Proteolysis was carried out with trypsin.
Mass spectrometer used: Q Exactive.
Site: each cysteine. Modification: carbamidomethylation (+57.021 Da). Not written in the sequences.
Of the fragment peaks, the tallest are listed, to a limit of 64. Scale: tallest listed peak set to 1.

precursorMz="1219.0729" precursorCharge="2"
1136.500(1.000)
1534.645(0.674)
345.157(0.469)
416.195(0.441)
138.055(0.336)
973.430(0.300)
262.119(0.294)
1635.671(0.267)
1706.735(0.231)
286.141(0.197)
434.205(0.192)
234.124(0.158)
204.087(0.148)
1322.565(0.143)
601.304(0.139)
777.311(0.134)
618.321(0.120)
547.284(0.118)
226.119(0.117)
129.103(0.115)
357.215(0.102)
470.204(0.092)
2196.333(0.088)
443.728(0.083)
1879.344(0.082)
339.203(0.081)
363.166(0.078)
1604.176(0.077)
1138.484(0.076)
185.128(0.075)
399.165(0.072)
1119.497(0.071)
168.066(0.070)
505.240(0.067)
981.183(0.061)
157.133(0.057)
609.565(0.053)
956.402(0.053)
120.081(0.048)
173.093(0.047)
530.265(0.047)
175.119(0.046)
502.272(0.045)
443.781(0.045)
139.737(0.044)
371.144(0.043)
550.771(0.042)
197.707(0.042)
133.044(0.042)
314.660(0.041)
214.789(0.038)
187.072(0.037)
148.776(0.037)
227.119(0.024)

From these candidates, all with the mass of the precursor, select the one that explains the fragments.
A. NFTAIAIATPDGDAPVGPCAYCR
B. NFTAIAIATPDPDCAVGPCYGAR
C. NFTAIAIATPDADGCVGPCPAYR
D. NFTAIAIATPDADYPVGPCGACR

D
The number of matched b and y ions is 10 for A, 10 for B, 11 for C and 13 for D.

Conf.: 0.99
Fragment matches:
ion	m/z
imm. F	120.081
imm. C(cam)	133.044
int(AI-CO)	157.133
int(TA)	173.093
y1	175.119
int(AI)	185.128
int(DA)	187.072
a2	234.124
b2	262.119
b3-H2O	345.157
int(TAIA)	357.215
b3	363.166
b4-H2O	416.195
b4	434.205
b5-NH3	530.265
b5	547.284
b6-NH3	601.304
b6	618.321
y7	777.311
y9-NH3	956.402
y9	973.430
y10	1136.500
y12	1322.565
y14	1534.645
y15	1635.671
y16	1706.735